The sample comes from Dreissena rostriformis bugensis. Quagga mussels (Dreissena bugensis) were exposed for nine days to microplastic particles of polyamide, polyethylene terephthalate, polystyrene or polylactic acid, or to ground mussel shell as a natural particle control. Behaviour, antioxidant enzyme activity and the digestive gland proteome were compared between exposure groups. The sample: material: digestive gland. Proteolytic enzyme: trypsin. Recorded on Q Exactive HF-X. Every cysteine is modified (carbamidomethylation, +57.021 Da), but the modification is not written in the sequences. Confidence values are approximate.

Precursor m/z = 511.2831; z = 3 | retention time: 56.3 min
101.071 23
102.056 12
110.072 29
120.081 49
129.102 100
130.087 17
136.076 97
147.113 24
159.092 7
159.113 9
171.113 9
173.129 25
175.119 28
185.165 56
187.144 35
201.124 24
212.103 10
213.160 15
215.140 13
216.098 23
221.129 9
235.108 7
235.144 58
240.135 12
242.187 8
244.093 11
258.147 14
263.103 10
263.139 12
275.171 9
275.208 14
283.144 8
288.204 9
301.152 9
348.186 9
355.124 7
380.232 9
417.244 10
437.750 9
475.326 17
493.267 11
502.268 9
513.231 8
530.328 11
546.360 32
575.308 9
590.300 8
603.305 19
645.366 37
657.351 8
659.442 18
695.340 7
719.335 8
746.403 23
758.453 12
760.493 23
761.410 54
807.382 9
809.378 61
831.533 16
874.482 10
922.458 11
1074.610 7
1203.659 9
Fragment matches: 147.113: y1 +K, 275.208: y2 +K, 475.326: y4 +SL, 546.360: y5 +A, 659.442: y6 +I, 760.493: y7 +T, 831.533: y8 +A, 1074.610: y10 +DQ, 1203.659: y11 +E, 201.124: b2 +LS, 129.102: y1-H2O, 130.087: y1-NH3, 657.351: y12-H2O++, 173.129: a2, 101.071: immonium Q, 102.056: immonium E
Sequence: LSQEDQATIASLKK - high
PTMs: none | Calculated monoisotopic mass: 1530.8253 Da | Protein: Cilia- and flagella-associated protein 58 central coiled coil domain-containing protein (DPMN_067415, A0A9D3YX86) | Observed mass: 1530.827 Da